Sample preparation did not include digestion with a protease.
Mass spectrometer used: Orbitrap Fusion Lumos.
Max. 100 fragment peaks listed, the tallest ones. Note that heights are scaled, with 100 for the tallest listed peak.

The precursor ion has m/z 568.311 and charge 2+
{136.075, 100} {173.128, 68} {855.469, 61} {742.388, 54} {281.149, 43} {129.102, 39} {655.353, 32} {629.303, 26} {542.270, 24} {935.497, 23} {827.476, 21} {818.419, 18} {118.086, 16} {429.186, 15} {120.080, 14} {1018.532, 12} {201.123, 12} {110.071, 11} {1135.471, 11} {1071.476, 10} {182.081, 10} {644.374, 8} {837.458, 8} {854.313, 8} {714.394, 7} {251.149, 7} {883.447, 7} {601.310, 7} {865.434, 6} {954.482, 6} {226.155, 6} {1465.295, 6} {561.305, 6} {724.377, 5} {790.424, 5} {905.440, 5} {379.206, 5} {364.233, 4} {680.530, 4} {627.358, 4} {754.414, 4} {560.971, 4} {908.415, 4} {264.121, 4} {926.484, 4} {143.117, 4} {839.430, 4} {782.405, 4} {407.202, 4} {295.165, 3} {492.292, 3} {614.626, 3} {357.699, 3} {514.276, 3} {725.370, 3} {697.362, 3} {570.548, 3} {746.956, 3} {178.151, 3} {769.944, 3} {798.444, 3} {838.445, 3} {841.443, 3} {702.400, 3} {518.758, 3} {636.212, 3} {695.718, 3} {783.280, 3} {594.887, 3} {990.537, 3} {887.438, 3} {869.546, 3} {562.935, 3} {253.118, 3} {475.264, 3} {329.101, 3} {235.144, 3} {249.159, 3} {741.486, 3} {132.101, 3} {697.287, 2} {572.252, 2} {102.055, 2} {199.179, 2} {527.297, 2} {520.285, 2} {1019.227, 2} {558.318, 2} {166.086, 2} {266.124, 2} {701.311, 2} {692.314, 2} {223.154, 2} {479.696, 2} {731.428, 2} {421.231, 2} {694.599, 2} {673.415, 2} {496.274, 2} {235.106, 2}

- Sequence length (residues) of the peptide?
  Length: 9 residues.

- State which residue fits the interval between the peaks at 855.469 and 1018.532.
  gap=163.063; residue=tyrosine (Y); residue mass=163.063

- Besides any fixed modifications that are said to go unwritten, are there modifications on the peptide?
  None.

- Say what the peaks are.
  136.075: Imm-Y, 173.128: a2, 855.469: b7, 742.388: b6, 281.149: y2, 629.303: b5, 542.270: internal IYQH, 935.497: y7, 827.476: a7, 118.086: y1, 429.186: internal YQH, 1018.532: b8, 201.123: b2, 110.071: Imm-H, 644.374: y5, 837.458: b7-H2O, 714.394: a6, 251.149: internal HL, 601.310: a5, 724.377: b6-H2O, 379.206: internal QHL, 364.233: internal HLL, 492.292: internal QHLL, 838.445: b7-NH3, 990.537: a8, 527.297: internal HLLY, 266.124: internal QH, 223.154: internal HL-CO

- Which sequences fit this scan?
  SIYQHLLYV
P(correct): 99%
Alternatives: none found

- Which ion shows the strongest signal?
  The m/z 136.075 peak is Imm-Y, meaning the immonium ion of tyrosine.